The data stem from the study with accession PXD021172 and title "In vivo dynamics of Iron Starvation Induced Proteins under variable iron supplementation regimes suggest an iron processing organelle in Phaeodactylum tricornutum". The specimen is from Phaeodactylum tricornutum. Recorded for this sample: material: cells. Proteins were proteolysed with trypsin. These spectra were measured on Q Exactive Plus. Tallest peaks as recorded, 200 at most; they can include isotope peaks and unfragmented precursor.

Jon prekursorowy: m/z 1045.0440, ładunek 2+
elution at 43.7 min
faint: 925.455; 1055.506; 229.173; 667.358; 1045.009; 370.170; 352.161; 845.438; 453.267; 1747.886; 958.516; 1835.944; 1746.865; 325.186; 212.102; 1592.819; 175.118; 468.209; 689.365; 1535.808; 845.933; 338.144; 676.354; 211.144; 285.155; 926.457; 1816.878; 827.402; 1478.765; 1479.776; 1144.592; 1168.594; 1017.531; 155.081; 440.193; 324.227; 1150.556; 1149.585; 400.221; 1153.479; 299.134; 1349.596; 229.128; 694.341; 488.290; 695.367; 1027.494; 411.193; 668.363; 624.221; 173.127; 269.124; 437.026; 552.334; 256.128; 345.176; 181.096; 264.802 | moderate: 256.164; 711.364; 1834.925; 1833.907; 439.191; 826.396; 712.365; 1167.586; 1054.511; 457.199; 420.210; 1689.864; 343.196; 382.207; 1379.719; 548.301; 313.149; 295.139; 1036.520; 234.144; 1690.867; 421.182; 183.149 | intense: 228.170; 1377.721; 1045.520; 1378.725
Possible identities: {"[+57.0215]-VVSGPGGTPIIEVDYKGESK": "65%"}
Neutral mass: 2088.073 Da
Peak annotations: 234.144 is y2; 420.210 is y4; 548.301 is y5; 711.364 is y6; 826.396 is y7; 925.455 is y8; 1054.511 is y9; 1167.586 is y10; 1377.721 is y12; 689.365 is y12++; 1478.765 is y13; 1535.808 is y14; 1592.819 is y15; 1689.864 is y16; 845.438 is y16++; 1746.865 is y17; 1833.907 is y18; 256.164 is b2; 343.196 is b3; 400.221 is b4; 345.176 is y3-H2O; 1149.585 is y10-H2O; 1150.556 is y10-NH3; 1816.878 is y18-NH3; 325.186 is b3-H2O; 382.207 is b4-H2O; 694.341 is b8-H2O; 228.170 is a2; 1036.520 is p-NH3++; 155.081 is internal GP; 183.149 is internal PI-CO; 211.144 is internal PI; 212.102 is internal GPG; 256.128 is internal GTP; 269.124 is internal GPGG; 299.134 is internal SGPG; 313.149 is internal PGGT; 324.227 is internal PII; 453.267 is internal PIIE; 552.334 is internal PIIEV; 229.173 is a2 M+1; 712.365 is y6 M+1; 827.402 is y7 M+1; 845.933 is y16++ M+1; 926.457 is y8 M+1; 1055.506 is y9 M+1; 1168.594 is y10 M+1; 1378.725 is y12 M+1; 1379.719 is y12 M+2; 1479.776 is y13 M+1; 1690.867 is y16 M+1; 1834.925 is y18 M+1; 1835.944 is y18 M+2